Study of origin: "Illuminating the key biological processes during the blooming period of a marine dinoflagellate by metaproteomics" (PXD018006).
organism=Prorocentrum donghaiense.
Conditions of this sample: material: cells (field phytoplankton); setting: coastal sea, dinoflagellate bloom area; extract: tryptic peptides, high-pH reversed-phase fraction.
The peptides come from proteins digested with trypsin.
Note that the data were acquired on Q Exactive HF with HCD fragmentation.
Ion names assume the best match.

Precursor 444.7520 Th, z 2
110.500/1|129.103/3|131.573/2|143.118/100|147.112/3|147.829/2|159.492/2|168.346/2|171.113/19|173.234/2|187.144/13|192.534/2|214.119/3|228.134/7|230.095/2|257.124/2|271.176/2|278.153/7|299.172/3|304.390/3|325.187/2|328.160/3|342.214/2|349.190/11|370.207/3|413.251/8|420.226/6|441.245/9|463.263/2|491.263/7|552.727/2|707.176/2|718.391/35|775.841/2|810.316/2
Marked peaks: 147.11: y1 +K, 278.15: y2 +M, 349.19: y3 +A, 420.23: y4 +A, 491.26: y5 +A, 718.39: y8 +GGI, 171.11: b2 +AV, 228.13: b3 +G, 129.10: y1-H2O, 143.12: a2, 214.12: int VGG, 299.17: int GGIA
Proposed sequence: AVGGIAAAMK
Confidence: high
Formula: C38H69N11O11S
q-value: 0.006
Residues whose order the peaks leave open: A1-V2, G4-I5